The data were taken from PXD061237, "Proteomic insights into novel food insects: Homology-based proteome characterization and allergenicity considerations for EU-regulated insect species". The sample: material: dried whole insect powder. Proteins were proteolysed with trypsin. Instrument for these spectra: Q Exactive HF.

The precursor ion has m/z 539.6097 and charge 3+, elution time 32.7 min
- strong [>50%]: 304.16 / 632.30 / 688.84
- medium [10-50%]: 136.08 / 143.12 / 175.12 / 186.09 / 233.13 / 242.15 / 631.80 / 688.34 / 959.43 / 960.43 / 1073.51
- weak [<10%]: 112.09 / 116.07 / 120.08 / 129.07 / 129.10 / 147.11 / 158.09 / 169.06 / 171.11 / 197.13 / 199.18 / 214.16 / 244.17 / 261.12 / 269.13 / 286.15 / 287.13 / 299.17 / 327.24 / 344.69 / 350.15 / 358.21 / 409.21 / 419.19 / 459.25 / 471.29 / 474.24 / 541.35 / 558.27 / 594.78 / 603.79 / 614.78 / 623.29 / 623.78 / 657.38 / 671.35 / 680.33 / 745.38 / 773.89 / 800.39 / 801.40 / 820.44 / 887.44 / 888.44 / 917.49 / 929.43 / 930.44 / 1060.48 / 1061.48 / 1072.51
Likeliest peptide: AGILGQMEELRDER 0.99
Formula: C66H113N21O24S
Calculated mass: 1615.7988 Da
Precursor mass error: +5.2 ppm
Share of listed intensity explained: 39%
Backbone bonds with an ion: 9 of 13
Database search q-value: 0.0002
Source protein: Myosin heavy chain isoform L (Mhc, A0A1B1NJ80)
Protein positions: 774-787
Residues whose order the peaks leave open: A1-G2, G5-M7, L10-R11
Marked peaks: imm R-NH3 112.09; b(2) 129.07; y(1)-NH3 158.09; y(1) 175.12; a(3) 214.16; b(3) 242.15; y(2)-H2O 286.15; y(2)-NH3 287.13; internal LGQ 299.17; y(2) 304.16; y(5)^2+ 344.69; y(6)^2+ 409.21; y(3) 419.19; y(4)-NH3 558.27; y(9)-NH3^2+ 594.78; y(10)^2+ 631.80; b(7) 671.35; y(11)^2+ 688.34; b(8) 800.39; y(8)-NH3 1060.48